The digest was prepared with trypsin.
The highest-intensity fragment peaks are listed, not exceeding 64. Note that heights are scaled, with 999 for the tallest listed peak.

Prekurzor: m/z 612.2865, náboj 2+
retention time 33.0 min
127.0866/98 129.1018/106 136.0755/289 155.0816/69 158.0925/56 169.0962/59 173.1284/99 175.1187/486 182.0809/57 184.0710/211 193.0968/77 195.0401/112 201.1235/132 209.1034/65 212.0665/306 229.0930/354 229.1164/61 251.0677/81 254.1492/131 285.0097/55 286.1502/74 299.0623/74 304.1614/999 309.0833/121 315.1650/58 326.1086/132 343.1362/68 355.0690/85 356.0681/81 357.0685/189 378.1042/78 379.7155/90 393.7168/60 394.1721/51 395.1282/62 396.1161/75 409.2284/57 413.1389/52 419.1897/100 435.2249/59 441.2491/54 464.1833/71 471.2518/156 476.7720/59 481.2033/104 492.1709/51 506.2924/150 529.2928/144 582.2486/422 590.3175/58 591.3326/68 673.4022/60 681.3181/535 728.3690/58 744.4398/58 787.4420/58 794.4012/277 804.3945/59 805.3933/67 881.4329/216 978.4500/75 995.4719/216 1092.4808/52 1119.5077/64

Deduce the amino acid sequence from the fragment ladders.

The 2+ precursor at m/z 612.2865 corresponds to a neutral mass of 1222.558 Da.

The y ladder begins at 19.018 (water plus a proton) and is read from the C-terminus:
y1 175.1187: +156.1009 = R
y2 304.1614: +129.0427 = E
y3 419.1897: +115.0283 = D
y4 582.2486: +163.0589 = Y
y5 681.3181: +99.0695 = V
y6 794.4012: +113.0831 = L/I
y7 881.4329: +87.0317 = S
y8 995.4719: +114.0390 = N
End of the y ladder to MH+: 228.09 = a mass that would fit D + L/I, or E + V, or M + P, or N + N

b ladder, read from the N-terminal end, beginning with a proton (1.007):
b2 229.0930: +228.0857 = a mass that would fit M + P, or N + N
b3 343.1362: +114.0432 = N
b 805.3933: +462.2571 = a gap, left open
Spacing between the final b ion and MH+ minus water: 400.16 = a gap, left open

Together the steps give (228.0857 Da)NSLVYDER, with each open stretch written as its mass. Leu and Ile weigh the same, so both are written L.

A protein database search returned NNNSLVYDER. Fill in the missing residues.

NN accounts for the 228.0857 gap (calc. 228.086).
The peptide's calculated mass is 1222.558 Da.

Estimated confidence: near certain, 99%
Fragment matches:
- y1, 175.1187
- y2, 304.1614
- y3, 419.1897
- y4, 582.2486
- y5, 681.3181
- y6, 794.4012
- y7, 881.4329
- y8, 995.4719
- b2, 229.0930
- b3, 343.1362
- b7, 805.3933
- y1-NH3, 158.0925
- y2-H2O, 286.1502
- y8-NH3, 978.4500
- y9-NH3, 1092.4808
- b2-NH3, 212.0665
- b3-NH3, 326.1086
- b4-NH3, 413.1389
- internal SL-CO, 173.1284
- internal SL, 201.1235
- internal NSL, 315.1650
- imm Y, 136.0755